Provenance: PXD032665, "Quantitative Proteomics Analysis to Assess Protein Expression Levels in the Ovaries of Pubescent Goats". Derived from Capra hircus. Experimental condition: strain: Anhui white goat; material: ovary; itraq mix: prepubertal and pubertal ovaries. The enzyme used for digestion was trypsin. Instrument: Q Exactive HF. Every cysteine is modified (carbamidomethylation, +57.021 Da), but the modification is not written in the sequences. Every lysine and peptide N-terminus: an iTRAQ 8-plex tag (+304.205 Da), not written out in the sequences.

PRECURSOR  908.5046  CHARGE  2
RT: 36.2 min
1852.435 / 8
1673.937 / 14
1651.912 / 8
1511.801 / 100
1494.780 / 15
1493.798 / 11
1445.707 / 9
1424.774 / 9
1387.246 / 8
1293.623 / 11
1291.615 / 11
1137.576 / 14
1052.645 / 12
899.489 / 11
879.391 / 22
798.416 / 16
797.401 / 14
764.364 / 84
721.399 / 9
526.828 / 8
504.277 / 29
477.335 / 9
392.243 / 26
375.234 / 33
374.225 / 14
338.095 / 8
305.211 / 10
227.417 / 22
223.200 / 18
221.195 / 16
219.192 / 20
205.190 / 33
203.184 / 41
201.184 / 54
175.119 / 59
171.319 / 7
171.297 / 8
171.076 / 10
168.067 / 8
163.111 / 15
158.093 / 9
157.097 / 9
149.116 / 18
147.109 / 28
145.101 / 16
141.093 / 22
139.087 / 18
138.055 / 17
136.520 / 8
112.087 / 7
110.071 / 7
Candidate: SLKDMEESIR 99%
PTMs: only the fixed ones | Theoretical neutral mass: 1815.0022 Da | Share of listed intensity explained: 43% | Precursor neutral mass: 1814.995 Da | Order not fixed by the main ion series: L2-K3, M5-E6, S8-I9
Peak identities: 112.09 is R-NH3 immonium; 158.09 is y1-NH3; 175.12 is y1; 305.21 is whole tag; 375.23 is y3; 392.24 is b1; 477.34 is a2; 504.28 is y4; 721.40 is b7^2; 764.36 is y6; 879.39 is y7; 899.49 is precursor-H2O^2; 1052.65 is b4; 1424.77 is y9; 1511.80 is b8-NH3